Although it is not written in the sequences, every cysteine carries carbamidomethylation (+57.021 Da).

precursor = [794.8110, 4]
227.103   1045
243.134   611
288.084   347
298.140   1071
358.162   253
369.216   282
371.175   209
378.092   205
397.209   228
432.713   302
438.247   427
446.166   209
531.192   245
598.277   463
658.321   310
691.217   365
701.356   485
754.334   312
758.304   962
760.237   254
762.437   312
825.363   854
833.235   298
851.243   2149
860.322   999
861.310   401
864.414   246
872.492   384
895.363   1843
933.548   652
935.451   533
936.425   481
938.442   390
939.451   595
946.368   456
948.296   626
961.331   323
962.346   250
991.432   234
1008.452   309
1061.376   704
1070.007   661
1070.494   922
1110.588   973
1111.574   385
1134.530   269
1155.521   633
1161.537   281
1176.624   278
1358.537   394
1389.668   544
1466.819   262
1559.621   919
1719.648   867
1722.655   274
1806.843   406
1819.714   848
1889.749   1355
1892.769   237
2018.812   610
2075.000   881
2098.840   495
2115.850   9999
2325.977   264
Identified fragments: y4 at 438.25; y5 at 598.28; y6 at 758.30; y7 at 895.36; y8 at 1008.45; y9 at 1155.52; y12 at 1559.62; y13 at 1719.65; y13^2 at 860.32; y15 at 1889.75; y16 at 2018.81; y17 at 2115.85; y19 at 2325.98; b3 at 288.08; b5 at 531.19; b6 at 691.22; b7 at 851.24; b8 at 948.30; b9 at 1061.38; b12 at 1358.54; y8-NH3 at 991.43; y17-NH3 at 2098.84; b7-H2O at 833.24; internal PE at 227.10; internal PEA at 298.14; internal CPL at 371.18; internal GCC at 378.09; internal PEAV at 397.21
Matches:
1) DGDWGCCPLPEAVCCEDFIHCCPHGK, probability 99%
Molecular formula: C131H190N38O43S6; Precursor mass error: -0.8 ppm; Order taken from the database: D1-D3, W4-G5, C15-D17, P23-K26

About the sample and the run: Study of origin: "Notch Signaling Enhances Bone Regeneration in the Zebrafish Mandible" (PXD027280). The biological source of the sample is Danio rerio. Experimental condition: material: regenerating mandible tissue. Proteins were digested with trypsin. MS used: Q Exactive HF. Charge deconvolution was applied to those fragments whose charge was readable.